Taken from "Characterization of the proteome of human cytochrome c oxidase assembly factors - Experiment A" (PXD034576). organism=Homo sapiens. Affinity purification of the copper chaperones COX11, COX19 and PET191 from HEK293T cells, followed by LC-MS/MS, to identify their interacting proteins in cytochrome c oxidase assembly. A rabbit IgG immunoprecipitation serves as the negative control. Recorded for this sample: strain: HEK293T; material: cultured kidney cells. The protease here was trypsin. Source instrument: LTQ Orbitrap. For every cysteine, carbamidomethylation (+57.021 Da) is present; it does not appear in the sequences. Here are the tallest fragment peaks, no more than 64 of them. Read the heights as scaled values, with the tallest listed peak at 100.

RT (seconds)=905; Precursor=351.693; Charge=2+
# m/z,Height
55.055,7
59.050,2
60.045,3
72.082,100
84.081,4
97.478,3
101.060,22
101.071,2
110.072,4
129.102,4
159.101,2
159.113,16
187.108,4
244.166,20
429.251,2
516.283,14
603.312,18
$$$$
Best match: SVSANPK (prob. 95%)
Mods: none
Elemental formula: C29H51N9O11
Calculated mass: 701.3708 Da
Intensity explained: 73%
Species: Homo sapiens
Residues whose order the peaks leave open: S1-V2, A4-N5, P6-K7
Interpreted peaks: 60.045 [a1] | 72.082 [V immonium] | 84.081 [K-NH3 immonium] | 129.102 [y1-H2O] | 159.113 [a2] | 187.108 [b2] | 244.166 [y2] | 429.251 [y4] | 516.283 [y5]